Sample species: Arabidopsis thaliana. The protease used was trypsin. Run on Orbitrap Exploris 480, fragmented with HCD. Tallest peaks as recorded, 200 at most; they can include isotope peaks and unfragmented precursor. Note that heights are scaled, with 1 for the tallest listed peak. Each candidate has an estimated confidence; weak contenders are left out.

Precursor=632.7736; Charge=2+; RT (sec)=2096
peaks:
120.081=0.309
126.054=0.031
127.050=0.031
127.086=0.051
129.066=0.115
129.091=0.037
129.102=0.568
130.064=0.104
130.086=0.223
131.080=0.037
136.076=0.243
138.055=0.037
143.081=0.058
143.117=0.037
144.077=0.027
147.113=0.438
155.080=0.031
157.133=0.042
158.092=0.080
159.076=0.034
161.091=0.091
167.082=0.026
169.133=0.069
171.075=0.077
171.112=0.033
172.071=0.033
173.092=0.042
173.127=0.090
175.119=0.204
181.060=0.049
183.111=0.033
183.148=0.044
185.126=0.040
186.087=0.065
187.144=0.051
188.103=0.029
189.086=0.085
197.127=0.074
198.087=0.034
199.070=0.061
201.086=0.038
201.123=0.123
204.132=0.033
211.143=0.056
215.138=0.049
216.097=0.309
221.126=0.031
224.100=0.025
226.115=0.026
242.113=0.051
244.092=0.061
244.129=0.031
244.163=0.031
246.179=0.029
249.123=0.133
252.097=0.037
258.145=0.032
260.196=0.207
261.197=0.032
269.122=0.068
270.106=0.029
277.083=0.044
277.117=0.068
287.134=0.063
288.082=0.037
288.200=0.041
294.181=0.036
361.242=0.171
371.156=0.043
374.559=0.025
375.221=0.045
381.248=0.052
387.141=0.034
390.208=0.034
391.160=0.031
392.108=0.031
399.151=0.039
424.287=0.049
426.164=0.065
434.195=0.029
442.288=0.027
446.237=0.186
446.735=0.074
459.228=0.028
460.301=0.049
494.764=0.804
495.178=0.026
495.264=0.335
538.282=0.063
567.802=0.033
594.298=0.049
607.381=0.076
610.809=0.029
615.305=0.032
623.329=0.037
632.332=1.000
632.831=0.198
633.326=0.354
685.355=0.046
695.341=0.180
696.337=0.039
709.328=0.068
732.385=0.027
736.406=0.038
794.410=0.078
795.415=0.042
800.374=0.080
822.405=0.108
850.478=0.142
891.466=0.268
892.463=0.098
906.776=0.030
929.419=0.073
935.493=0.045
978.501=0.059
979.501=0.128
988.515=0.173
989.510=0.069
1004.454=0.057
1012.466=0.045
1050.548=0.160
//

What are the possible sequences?
STM(+15.99)EDFYDIK
How sure: very strong

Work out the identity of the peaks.
129.102 y1-18 | 147.113 y1 | 120.081 F immonium | 136.076 Y immonium | 130.086 y1-17 | 260.196 y2 | 161.091 a2 | 189.086 b2 | 800.374 y6 | 171.075 b2-18 | 929.419 y7 | 426.164 internal-DFY | 538.282 y4 | 685.355 y5 | 375.221 y3 | 261.197 y2+i | 392.108 internal-M(+15.99)ED
Another precursor seems to contribute: FEPPVTAQYGR, charge 2, m/z 632.82; its peaks: 175.119 y1 | 277.117 b2 | 594.298 y5 | 695.341 y6 | 794.410 y7 | 891.466 y8 | 988.515 y9